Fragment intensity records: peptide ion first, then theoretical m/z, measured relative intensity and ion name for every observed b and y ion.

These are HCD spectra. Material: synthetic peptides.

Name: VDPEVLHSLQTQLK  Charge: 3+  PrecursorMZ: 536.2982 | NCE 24
215.103,23 [b2+]
260.197,2 [y2+]
534.314,1 [y9++]
583.848,3 [y10++]
617.362,2 [y5+]
648.370,3 [y11++]
696.896,100 [y12++]
754.409,15 [y13++]
817.478,2 [y7+]
954.537,2 [y8+]

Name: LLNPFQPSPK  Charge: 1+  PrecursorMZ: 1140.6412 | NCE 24
244.166,4 [y2+]
341.218,6 [b3+]
428.250,100 [y4+]
556.309,15 [y5+]
585.340,5 [b5+]
713.398,71 [b6+]
800.430,78 [y7+]
810.451,6 [b7+]
897.483,25 [b8+]
914.473,35 [y8+]

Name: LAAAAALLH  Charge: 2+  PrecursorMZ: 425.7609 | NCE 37
156.077,100 [y1+]
185.128,33 [b2+]
256.166,16 [b3+]
269.161,31 [y2+]
327.203,14 [b4+]
382.245,7 [y3+]
398.240,12 [b5+]
453.282,6 [y4+]
469.277,4 [b6+]
524.319,5 [y5+]
595.356,4 [y6+]
666.393,3 [y7+]
737.430,1 [y8+]

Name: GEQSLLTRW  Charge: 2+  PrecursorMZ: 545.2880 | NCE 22
187.071,25 [b2+]
205.097,32 [y1+]
315.130,25 [b3+]
361.198,17 [y2+]
402.162,14 [b4+]
443.243,44 [b8++]
452.256,52 [y7++]
462.246,55 [y3+]
515.246,20 [b5+]
516.777,2 [y8++]
575.330,100 [y4+]
628.330,17 [b6+]
688.414,29 [y5+]
729.378,6 [b7+]
775.446,67 [y6+]
885.479,49 [b8+]
903.505,24 [y7+]

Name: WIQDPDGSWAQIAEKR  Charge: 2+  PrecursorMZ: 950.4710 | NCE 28
175.119,22 [y1+]
300.171,41 [b2+]
303.214,17 [y2+]
428.229,18 [b3+]
432.257,9 [y3+]
501.280,10 [y8++]
503.294,21 [y4+]
543.256,40 [b4+]
573.307,8 [y10++]
616.378,10 [y5+]
679.347,73 [y12++]
736.860,19 [y13++]
744.436,11 [y6+]
755.336,8 [b6+]
800.889,37 [y14++]
815.473,19 [y7+]
857.431,16 [y15++]
1001.553,18 [y8+]
1088.585,8 [y9+]
1145.606,34 [y10+]
1260.633,9 [y11+]
1284.564,4 [b11+]
1357.686,100 [y12+]
1472.713,23 [y13+]
1600.771,12 [y14+]

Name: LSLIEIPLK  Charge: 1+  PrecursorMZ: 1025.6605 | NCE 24
147.113,2 [y1+]
314.207,4 [b3+]
357.250,100 [y3+]
427.292,5 [b4+]
470.334,30 [y4+]
556.334,49 [b5+]
599.376,10 [y5+]
669.418,42 [b6+]
712.460,2 [y6+]
766.471,5 [b7+]
825.544,3 [y7+]
879.555,6 [b8+]

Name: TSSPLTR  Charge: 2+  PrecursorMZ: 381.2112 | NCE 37
175.119,52 [y1+]
189.087,20 [b2+]
243.655,51 [y4++]
276.167,39 [y2+]
389.251,58 [y3+]
486.303,100 [y4+]
573.336,61 [y5+]
660.367,27 [y6+]

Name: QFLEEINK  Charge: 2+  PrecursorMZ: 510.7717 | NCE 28
147.113,21 [y1+]
261.156,54 [y2+]
276.134,16 [b2+]
373.208,37 [y6++]
374.240,33 [y3+]
389.218,7 [b3+]
446.742,3 [y7++]
503.282,79 [y4+]
632.325,100 [y5+]
647.304,2 [b5+]
745.409,79 [y6+]
874.430,2 [b7+]
892.477,11 [y7+]

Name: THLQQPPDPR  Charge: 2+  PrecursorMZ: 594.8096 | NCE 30
175.119,3 [y1+]
239.114,20 [b2+]
272.172,100 [y2+]
352.198,12 [b3+]
480.257,8 [b4+]
544.286,2 [y9++]
581.304,11 [y5+]
608.315,24 [b5+]
709.363,4 [y6+]
837.421,7 [y7+]
917.448,16 [b8+]
950.505,12 [y8+]

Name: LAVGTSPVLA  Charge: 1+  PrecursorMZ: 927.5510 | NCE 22
203.139,2 [y2+]
399.260,100 [y4+]
442.266,3 [b5+]
486.292,29 [y5+]
529.298,45 [b6+]
587.340,6 [y6+]
626.351,9 [b7+]
644.361,24 [y7+]
725.419,54 [b8+]
743.430,34 [y8+]
814.467,2 [y9+]
838.503,66 [b9+]

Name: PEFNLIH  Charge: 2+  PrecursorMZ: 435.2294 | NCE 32
156.077,100 [y1+]
227.103,26 [b2+]
269.161,20 [y2+]
374.171,8 [b3+]
382.245,4 [y3+]
488.214,20 [b4+]
496.288,4 [y4+]
601.298,12 [b5+]
643.356,11 [y5+]
772.399,8 [y6+]